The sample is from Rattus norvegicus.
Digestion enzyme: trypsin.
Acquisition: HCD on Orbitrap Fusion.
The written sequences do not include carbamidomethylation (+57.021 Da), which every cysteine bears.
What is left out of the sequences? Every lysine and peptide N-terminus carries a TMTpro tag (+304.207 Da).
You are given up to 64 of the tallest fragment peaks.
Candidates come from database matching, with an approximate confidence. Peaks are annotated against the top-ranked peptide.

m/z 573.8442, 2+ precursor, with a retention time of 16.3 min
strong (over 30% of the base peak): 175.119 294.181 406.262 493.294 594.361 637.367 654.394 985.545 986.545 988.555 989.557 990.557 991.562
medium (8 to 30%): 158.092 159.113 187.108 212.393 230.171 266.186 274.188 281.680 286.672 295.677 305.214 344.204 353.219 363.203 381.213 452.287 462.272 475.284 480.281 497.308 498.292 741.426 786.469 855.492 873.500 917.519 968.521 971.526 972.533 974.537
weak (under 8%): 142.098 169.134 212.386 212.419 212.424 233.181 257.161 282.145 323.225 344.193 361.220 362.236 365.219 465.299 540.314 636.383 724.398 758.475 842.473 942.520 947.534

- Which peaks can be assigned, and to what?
    175.119 y1 +R
  274.188 y2 +V
  361.220 y3 +S
  654.394 y6 +PPV
  741.426 y7 +S
  406.262 b1 +T
  493.294 b2 +S
  786.469 b5 +PPV
  873.500 b6 +S
  158.092 y1-NH3
  257.161 y2-NH3
  344.193 y3-NH3
  540.314 y5-NH3
  636.383 y6-H2O
  637.367 y6-NH3
  724.398 y7-NH3
  475.284 b2-H2O
  855.492 b6-H2O
  465.299 a2
  758.475 a5
  282.145 internal SPP
  294.181 internal PPV
  381.213 internal SPPV
  480.281 internal PPVSV
  305.214 intact tag

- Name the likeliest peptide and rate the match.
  {"TSPPVSVR": "very strong"}

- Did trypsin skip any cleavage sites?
  Zero missed sites.

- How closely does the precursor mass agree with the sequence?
  +0.8 ppm, based on a calculated m/z of 573.8437.

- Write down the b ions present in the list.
  b1, b2, b5 and b6.